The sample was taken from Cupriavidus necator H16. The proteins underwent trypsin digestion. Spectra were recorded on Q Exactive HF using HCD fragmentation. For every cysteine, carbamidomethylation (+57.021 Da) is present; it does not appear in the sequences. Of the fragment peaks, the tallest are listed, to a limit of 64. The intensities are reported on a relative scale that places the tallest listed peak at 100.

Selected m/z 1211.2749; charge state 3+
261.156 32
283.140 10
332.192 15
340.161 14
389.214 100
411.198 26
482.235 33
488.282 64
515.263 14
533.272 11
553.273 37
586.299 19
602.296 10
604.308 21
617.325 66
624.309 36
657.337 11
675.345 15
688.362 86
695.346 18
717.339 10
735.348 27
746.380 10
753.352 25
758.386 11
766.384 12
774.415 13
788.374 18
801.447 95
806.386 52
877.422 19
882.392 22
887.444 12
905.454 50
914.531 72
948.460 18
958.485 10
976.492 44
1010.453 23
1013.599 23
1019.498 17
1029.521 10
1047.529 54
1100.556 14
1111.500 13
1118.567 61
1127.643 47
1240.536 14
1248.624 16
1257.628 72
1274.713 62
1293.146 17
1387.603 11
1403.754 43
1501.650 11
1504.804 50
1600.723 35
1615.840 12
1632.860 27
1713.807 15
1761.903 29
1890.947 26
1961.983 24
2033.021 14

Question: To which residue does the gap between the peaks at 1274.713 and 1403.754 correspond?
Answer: The gap equals 129.041 and corresponds to glutamate (E), which has a residue mass of 129.043.

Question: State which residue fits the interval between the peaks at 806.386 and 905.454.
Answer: The gap is 99.068, which matches valine (V), residue mass 99.068.

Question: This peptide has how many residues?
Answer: Number of residues: 39.

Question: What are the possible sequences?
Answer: FGVSAAAMAVAAAPGAGGAAAAEEQTEFNVILAEVGANK, probability 99%

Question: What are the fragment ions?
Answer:
ion	m/z
y2	261.16
y3	332.19
y4	389.21
y5	488.28
y6	617.33
y7	688.36
y8	801.45
y9	914.53
y10	1013.60
y11	1127.64
y12	1274.71
y13	1403.75
y14	1504.80
y15	1632.86
y16	1761.90
y17	1890.95
y18	1961.98
y19	2033.02
y26 2+	1257.63
y27 2+	1293.15
b6	533.27
b7	604.31
b8	735.35
b9	806.39
b10	905.45
b11	976.49
b12	1047.53
b13	1118.57
y15-NH3	1615.84
y26-H2O 2+	1248.62
b6-H2O	515.26
b7-H2O	586.30
b8-H2O	717.34
b9-H2O	788.37
b10-H2O	887.44
b11-H2O	958.49
b12-H2O	1029.52
b13-H2O	1100.56
int PGAG	283.14
int PGAGG	340.16
int PGAGGA	411.20

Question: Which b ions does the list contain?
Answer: b6, b7, b8, b9, b10, b11, b12 and b13.

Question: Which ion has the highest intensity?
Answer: m/z 389.214 is assigned as y4, that is, the last 4 residues (GANK), charge 1+.